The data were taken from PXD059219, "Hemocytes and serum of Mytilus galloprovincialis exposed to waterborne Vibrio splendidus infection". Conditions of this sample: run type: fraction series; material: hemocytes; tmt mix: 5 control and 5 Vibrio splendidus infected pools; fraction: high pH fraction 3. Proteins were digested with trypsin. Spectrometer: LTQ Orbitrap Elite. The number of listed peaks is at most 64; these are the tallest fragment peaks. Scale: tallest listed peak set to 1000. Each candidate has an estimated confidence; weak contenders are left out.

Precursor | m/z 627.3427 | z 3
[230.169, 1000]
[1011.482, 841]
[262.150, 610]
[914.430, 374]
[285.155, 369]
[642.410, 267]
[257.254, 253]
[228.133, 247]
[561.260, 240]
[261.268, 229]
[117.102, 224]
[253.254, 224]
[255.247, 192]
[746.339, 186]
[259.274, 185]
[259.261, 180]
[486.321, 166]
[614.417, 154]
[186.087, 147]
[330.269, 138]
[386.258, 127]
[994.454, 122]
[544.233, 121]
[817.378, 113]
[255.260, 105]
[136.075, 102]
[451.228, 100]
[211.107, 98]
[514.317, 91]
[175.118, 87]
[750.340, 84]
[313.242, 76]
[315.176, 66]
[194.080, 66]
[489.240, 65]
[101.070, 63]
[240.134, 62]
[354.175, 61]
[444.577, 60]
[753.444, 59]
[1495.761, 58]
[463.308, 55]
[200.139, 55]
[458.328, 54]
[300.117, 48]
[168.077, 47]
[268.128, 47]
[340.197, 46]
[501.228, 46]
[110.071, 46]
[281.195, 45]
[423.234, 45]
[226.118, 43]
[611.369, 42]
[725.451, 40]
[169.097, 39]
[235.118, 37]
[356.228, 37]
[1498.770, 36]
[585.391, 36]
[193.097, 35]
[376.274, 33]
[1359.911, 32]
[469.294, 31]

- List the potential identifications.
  {"VQGVQK(+229.16)PPAGQPSDSR": "near certain"}

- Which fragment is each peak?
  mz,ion
101.07,imm Q
175.12,y1
200.14,a2
211.11,b2-NH3
226.12,int PAG
228.13,b2
230.17,cleaved tag
262.15,y2
268.13,b3-NH3
285.16,b3
300.12,int PSD
354.18,int PAGQ
451.23,int PPAGQ
544.23,y5-NH3
561.26,y5
585.39,int VQK(+229.16)
642.41,int GVQK(+229.16)
746.34,y7
817.38,y8
914.43,y9
994.45,y10-NH3
1011.48,y10

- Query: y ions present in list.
  y1, y2, y5, y7, y8, y9 and y10.

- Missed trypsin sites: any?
  Count: 0.